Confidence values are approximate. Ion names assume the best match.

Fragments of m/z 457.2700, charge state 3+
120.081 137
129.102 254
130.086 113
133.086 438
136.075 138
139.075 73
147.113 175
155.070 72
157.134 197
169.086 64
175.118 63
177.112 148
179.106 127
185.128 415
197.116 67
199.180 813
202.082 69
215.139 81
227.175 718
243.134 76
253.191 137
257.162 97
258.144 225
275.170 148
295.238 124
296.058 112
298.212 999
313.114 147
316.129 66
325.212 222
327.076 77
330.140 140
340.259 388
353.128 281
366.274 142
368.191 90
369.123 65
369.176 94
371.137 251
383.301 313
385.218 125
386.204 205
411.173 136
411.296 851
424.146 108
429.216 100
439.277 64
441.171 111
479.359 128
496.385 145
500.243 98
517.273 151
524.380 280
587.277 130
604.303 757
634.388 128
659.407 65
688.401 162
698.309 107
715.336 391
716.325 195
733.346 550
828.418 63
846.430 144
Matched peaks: 147.113 [y1 +K], 275.170 [y2 +Q], 517.273 [y4 +NQ], 604.303 [y5 +S], 733.346 [y6 +E], 846.430 [y7 +L], 227.175 [b2 +LL], 340.259 [b3 +I], 411.296 [b4 +A], 524.380 [b5 +L], 129.102 [y1-18], 130.086 [y1-17], 257.162 [y2-18], 258.144 [y2-17], 385.218 [y3-18], 386.204 [y3-17], 500.243 [y4-17], 587.277 [y5-17], 715.336 [y6-18], 716.325 [y6-17], 828.418 [y7-18], 199.180 [a2], 383.301 [a4], 496.385 [a5], 157.134 [int(IA-28)], 185.128 [int(IA)], 202.082 [int(SN)], 215.139 [int(LE-28)], 243.134 [int(LE)], 298.212 [int(LIA)], 330.140 [int(SNQ)]
Top hit: LLIALLESNQQK, probability 99%
Modifications: none; Calculated monoisotopic mass: 1368.7977 Da; Explained intensity: 69%; Order not fixed by the main ion series: N9-Q10

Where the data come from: Source species: Homo sapiens. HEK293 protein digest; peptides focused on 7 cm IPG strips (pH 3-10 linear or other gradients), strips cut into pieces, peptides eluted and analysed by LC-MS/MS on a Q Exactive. Proteolysis: trypsin. MS/MS fragmentation: HCD.